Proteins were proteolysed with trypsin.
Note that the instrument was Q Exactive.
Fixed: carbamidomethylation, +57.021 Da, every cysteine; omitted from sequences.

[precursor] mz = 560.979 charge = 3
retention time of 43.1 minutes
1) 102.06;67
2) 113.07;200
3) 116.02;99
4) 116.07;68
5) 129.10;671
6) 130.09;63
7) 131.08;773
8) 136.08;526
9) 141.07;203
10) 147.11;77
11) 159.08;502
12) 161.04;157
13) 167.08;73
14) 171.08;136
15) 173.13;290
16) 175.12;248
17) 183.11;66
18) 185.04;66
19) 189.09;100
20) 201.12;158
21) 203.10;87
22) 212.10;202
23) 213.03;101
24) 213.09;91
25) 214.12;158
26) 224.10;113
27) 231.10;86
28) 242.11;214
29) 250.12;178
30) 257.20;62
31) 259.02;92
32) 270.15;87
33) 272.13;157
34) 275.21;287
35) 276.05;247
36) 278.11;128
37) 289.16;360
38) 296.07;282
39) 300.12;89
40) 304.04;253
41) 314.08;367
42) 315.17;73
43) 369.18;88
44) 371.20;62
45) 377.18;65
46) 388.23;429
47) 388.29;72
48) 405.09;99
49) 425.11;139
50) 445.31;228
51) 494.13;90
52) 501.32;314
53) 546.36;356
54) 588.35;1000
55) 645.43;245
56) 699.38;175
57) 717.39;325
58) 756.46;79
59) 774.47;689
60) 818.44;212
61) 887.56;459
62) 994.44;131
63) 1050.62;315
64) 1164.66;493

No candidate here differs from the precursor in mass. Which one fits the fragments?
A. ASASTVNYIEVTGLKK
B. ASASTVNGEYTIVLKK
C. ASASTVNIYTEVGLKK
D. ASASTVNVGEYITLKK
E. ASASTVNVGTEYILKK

A: ASASTVNYIEVTGLKK.

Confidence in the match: 0.99
Ions assigned: 102.06 -> E immonium, 129.10 -> y1-H2O+, 130.09 -> y1-NH3+, 131.08 -> a2+, 136.08 -> Y immonium, 141.07 -> b2-H2O+, 147.11 -> y1+, 159.08 -> b2+, 171.08 -> internal-ST-H2O, 173.13 -> internal-TV-CO, 183.11 -> internal-TV-H2O, 189.09 -> internal-ST, 201.12 -> internal-TV, 212.10 -> b3-H2O+, 214.12 -> internal-VN, 250.12 -> internal-NY-CO, 257.20 -> y2-H2O+, 275.21 -> y2+, 278.11 -> internal-NY, 315.17 -> internal-TVN, 377.18 -> internal-VNY, 388.29 -> y3+, 445.31 -> y4+, 546.36 -> y5+, 645.43 -> y6+, 756.46 -> y7-H2O+, 774.47 -> y7+, 887.56 -> y8+, 1050.62 -> y9+, 1164.66 -> y10+